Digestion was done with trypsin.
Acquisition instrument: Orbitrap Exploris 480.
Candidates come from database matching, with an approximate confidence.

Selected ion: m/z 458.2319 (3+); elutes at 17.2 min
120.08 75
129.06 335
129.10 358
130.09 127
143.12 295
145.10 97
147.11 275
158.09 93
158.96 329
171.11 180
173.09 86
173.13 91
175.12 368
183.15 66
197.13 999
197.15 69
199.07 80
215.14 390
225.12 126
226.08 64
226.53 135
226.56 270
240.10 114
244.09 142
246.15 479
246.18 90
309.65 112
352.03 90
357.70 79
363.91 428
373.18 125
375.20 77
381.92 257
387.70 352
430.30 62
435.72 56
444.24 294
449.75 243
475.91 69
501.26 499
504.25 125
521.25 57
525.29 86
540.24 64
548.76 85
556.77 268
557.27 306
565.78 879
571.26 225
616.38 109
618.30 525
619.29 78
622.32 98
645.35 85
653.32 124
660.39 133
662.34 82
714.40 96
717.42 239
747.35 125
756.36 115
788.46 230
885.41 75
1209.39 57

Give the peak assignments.
158.09,y1-NH3
175.12,y1
215.14,a2
225.12,b2-H2O
246.15,y2
375.20,y3
387.70,y6^2
435.72,y7-NH3^2
444.24,y7^2
501.26,y8^2
556.77,y9-H2O^2
557.27,y9-NH3^2
565.78,y9^2
622.32,y10^2
756.36,y6-H2O

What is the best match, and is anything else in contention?
EIENIRNEEAR (0.99)

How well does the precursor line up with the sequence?
Error -0.3 ppm vs. calculated m/z 458.2320.

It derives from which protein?
Eukaryotic translation initiation factor 3 subunit A (TIF32, A0A165L8G5, Daedalea quercina), residues 633 to 643; the same sequence is also encoded elsewhere (other genes: 1).

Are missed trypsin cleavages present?
The enzyme failed to cut after R6, giving a count of 1.